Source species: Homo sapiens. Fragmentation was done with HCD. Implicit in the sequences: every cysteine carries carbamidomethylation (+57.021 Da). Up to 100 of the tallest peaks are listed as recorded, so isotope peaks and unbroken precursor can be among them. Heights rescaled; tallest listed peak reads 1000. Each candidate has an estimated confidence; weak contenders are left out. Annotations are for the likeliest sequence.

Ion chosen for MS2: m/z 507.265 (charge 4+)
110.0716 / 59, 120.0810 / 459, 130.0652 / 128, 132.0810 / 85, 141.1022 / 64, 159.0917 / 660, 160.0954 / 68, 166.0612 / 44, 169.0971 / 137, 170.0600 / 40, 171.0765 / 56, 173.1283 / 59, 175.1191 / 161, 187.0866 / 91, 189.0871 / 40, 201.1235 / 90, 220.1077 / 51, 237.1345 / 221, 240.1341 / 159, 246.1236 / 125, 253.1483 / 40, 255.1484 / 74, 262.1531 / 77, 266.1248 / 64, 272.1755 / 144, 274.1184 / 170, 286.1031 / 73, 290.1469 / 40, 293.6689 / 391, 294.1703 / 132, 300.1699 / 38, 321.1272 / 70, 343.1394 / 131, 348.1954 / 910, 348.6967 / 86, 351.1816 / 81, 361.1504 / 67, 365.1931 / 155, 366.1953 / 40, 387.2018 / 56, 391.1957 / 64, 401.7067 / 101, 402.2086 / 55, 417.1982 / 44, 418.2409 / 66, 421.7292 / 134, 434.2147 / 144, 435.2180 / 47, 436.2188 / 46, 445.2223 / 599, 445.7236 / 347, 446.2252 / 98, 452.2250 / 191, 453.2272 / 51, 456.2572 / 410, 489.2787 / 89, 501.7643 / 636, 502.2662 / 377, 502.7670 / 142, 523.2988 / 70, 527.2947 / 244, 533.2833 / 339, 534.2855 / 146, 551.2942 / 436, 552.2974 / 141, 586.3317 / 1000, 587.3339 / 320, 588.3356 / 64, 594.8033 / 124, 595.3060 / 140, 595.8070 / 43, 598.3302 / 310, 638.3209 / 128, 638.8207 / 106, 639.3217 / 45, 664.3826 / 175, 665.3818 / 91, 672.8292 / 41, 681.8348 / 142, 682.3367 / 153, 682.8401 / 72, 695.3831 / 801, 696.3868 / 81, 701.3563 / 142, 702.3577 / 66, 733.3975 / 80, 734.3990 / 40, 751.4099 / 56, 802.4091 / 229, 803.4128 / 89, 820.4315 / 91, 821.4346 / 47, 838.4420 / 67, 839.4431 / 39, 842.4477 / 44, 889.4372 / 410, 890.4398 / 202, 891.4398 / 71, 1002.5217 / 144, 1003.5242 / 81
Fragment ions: [(175.1191, "y1"), (290.1469, "y2"), (418.2409, "y3"), (489.2787, "y4"), (586.3317, "y5"), (293.6689, "y5 2+"), (701.3563, "y6"), (351.1816, "y6 2+"), (802.4091, "y7"), (401.7067, "y7 2+"), (889.4372, "y8"), (445.2223, "y8 2+"), (1002.5217, "y9"), (501.7643, "y9 2+"), (594.8033, "y10 2+"), (638.3209, "y11 2+"), (681.8348, "y12 2+"), (237.1345, "b2"), (365.1931, "b3"), (452.2250, "b4"), (551.2942, "b5"), (664.3826, "b6"), (751.4099, "b7"), (838.4420, "b8"), (672.8292, "y12-H2O 2+"), (434.2147, "b4-H2O"), (533.2833, "b5-H2O"), (733.3975, "b7-H2O"), (820.4315, "b8-H2O"), (523.2988, "a5"), (141.1022, "PA-CO internal"), (169.0971, "PA internal"), (171.0765, "ST-H2O internal"), (173.1283, "IS-CO internal"), (189.0871, "ST internal"), (201.1235, "IS internal"), (246.1236, "SW-CO internal"), (266.1248, "HQ internal"), (272.1755, "WL-CO internal"), (274.1184, "SW internal"), (300.1699, "WL internal"), (343.1394, "SSW-H2O internal"), (361.1504, "SSW internal"), (387.2018, "SWL internal"), (417.1982, "LSTD internal"), (110.0716, "imm. H"), (159.0917, "imm. W"), (160.0954, "imm. W 13C"), (294.1703, "y5 2+ 13C"), (366.1953, "b3 13C"), (402.2086, "y7 2+ 13C"), (435.2180, "b4-H2O 13C"), (445.7236, "y8 2+ 13C"), (446.2252, "y8 2+ 13C2"), (453.2272, "b4 13C"), (502.2662, "y9 2+ 13C"), (502.7670, "y9 2+ 13C2"), (534.2855, "b5-H2O 13C"), (552.2974, "b5 13C"), (587.3339, "y5 13C"), (588.3356, "y5 13C2"), (595.3060, "y10 2+ 13C"), (595.8070, "y10 2+ 13C2"), (638.8207, "y11 2+ 13C"), (639.3217, "y11 2+ 13C2"), (665.3818, "b6 13C"), (682.3367, "y12 2+ 13C"), (682.8401, "y12 2+ 13C2"), (702.3577, "y6 13C"), (734.3990, "b7-H2O 13C"), (803.4128, "y7 13C"), (821.4346, "b8-H2O 13C"), (839.4431, "b8 13C"), (890.4398, "y8 13C"), (891.4398, "y8 13C2"), (1003.5242, "y9 13C")]
Likeliest peptide: VHQSVISSWLSTDPAKDR
Confidence: 99%
PTMs: none | Molecular formula: C88H140N26O29 | Backbone bonds with an ion: 16 of 17 | Protein: Nucleoporin Nup43 (NUP43, Q8NFH3) | Protein positions: 322-339 | Measured neutral mass: 2025.031 Da